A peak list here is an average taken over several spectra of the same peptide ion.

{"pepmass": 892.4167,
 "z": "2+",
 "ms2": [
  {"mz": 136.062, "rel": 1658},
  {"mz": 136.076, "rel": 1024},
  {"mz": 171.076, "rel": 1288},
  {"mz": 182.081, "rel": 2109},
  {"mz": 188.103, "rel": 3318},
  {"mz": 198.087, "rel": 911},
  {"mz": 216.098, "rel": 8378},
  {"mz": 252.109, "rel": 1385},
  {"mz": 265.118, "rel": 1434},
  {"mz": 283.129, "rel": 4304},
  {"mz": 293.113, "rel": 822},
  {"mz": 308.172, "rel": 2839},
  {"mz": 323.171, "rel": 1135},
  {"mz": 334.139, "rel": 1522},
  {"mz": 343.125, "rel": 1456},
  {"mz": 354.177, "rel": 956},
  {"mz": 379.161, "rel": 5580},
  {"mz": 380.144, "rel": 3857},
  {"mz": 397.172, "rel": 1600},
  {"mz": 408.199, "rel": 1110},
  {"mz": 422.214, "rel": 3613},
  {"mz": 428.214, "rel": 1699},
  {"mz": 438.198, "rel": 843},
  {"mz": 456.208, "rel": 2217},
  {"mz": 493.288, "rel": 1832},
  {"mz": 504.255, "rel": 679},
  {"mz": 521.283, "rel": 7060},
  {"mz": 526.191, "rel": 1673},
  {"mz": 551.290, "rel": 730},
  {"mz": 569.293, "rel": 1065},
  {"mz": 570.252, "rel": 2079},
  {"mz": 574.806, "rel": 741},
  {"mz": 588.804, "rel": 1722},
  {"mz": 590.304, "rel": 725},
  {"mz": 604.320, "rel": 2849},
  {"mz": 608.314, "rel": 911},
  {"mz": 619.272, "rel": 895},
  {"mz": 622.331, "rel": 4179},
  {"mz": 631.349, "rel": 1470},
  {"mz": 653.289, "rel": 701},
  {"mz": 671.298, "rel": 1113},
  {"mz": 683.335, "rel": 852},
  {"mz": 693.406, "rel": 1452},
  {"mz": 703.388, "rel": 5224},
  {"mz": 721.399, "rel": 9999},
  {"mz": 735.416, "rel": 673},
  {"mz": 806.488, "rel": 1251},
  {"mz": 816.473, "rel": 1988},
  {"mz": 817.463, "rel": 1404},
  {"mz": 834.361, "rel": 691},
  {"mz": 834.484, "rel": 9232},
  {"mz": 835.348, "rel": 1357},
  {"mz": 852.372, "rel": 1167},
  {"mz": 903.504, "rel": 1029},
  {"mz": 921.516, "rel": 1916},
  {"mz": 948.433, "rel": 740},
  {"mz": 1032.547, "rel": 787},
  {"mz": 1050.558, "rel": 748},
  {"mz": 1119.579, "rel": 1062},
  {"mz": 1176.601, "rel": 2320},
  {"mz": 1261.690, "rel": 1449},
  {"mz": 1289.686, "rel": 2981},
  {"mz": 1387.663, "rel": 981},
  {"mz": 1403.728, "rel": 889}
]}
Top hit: LGHNVTVISES(ph)GINTY
Probability correct: 98%
Modified residues: phosphorylation on S11
Formula: C74H119N20O29P
Calculated monoisotopic mass: 1782.8189 Da
Backbone bonds with an ion: 11 of 15
Source protein: Tryptophan biosynthesis protein TrpCF (trpC, P00909)
Residues: 206-221
Organism: Escherichia coli
Order not shown by the fragments: L1-H3, S11-I13
Explained peaks: 721.399: b7; 834.484: b8; 216.098: int. NT; 521.283: b5; 379.161: y3-H2O; 703.388: b7-H2O; 283.129: y2; 622.331: b6; 380.144: y3-NH3; 422.214: b4; 188.103: int. NT-CO; 1289.686: b13-H3PO4; 604.320: b6-H2O; 308.172: b3; 1176.601: b12-H3PO4; 182.081: y1; 816.473: b8-H2O; 921.516: b9; 493.288: a5; 588.804: b12-H3PO4 2+; 397.172: y3; 693.406: a7; 265.118: y2-H2O; 817.463: b8-NH3; 252.109: int. HN; 806.488: a8; 852.372: y8-H3PO4; 408.199: int. GHNV; 1119.579: b11-H3PO4; 903.504: b9-H2O; 136.076: Imm-Y; 1387.663: b13; 198.087: int. NT-H2O; 1403.728: b14-H3PO4; 1032.547: b10-H2O; 1050.558: b10; 504.255: b5-NH3

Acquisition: The sample was sourced from Escherichia coli. Fragmentation | HCD.